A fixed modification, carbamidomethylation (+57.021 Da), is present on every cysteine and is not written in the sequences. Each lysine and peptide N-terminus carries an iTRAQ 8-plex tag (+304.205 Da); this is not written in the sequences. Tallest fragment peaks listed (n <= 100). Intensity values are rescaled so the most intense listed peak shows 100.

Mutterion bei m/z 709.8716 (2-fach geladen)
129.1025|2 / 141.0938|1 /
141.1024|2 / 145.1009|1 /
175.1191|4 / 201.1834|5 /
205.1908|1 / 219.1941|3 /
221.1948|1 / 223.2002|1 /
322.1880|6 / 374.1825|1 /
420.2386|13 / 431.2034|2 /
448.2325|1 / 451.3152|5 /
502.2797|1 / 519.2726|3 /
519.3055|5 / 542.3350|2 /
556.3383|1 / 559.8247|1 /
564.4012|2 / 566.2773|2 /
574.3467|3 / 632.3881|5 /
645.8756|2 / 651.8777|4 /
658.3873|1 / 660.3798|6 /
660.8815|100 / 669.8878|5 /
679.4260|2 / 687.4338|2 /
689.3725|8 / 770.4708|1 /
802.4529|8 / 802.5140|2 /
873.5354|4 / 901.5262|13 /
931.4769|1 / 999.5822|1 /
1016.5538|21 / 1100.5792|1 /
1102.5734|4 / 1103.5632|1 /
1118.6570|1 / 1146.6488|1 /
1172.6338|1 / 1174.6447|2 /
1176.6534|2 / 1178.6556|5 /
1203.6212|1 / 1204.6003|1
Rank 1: DVLGLAGS(ph)FR (99%)
Modifications: phosphorylation on S8
Molecular formula: C53[13C]7H100N16[15N]O20P
Theoretical neutral mass: 1417.7273 Da
Share of listed intensity explained: 62%
Backbone bonds with an ion: 7 of 9
Stretches of unproven order: G4-L5, G7-S8
Fragment assignments: y(1) (175.1191), y(2) (322.1880), b(1) (420.2386), y(4)-H3PO4 (448.2325), y(5)-H3PO4 (519.2726), b(2) (519.3055), b(3) (632.3881), p-H3PO4++ (660.8815), y(7)-H3PO4 (689.3725), y(8)-H3PO4 (802.4529), b(5) (802.5140), b(6) (873.5354), y(9)-H3PO4 (901.5262), b(8)-H3PO4 (999.5822), b(9)-H3PO4 (1146.6488)

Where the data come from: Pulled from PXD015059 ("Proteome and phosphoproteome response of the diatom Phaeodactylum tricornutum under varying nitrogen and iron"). Organism of origin: Phaeodactylum tricornutum. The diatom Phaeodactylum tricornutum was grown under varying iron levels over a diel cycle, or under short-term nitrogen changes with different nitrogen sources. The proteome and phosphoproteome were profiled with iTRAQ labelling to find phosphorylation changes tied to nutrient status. Sample conditions: material: cells; fraction: fraction 2. The instrument used was LTQ Orbitrap Velos.